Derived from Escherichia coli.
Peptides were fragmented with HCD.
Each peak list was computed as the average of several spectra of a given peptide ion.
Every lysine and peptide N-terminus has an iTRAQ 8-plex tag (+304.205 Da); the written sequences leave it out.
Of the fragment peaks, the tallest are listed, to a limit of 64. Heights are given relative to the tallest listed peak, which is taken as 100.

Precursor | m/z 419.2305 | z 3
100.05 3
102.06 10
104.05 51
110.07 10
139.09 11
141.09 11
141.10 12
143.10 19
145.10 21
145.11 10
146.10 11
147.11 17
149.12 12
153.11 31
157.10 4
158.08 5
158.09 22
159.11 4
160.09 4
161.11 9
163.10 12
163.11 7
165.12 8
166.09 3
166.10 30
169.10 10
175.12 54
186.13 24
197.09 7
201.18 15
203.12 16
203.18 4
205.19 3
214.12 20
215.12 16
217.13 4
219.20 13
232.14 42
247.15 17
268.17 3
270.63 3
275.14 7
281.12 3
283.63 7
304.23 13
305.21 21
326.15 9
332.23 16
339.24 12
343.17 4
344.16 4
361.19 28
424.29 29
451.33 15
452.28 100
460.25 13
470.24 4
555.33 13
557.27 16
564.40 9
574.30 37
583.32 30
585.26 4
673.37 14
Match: FMVNVEGR
Probability: 0.99
Close rivals: none
Monoisotopic mass: 1254.6697 Da | Bond coverage: 7 of 7 | Species: Escherichia coli | Order not fixed by the main ion series: none
Annotated peaks: imm. E 102.06, imm. M 104.05, y1-NH3+ 158.09, y1+ 175.12, VN-CO internal 186.13, VN internal 214.12, y2-NH3+ 215.12, y2+ 232.14, tag ion 305.21, y3-H2O+ 343.17, y3-NH3+ 344.16, y3+ 361.19, a1+ 424.29, b1+ 452.28, y4+ 460.25, a2+ 555.33, y5-NH3+ 557.27, y5+ 574.30, b2+ 583.32, y6+ 673.37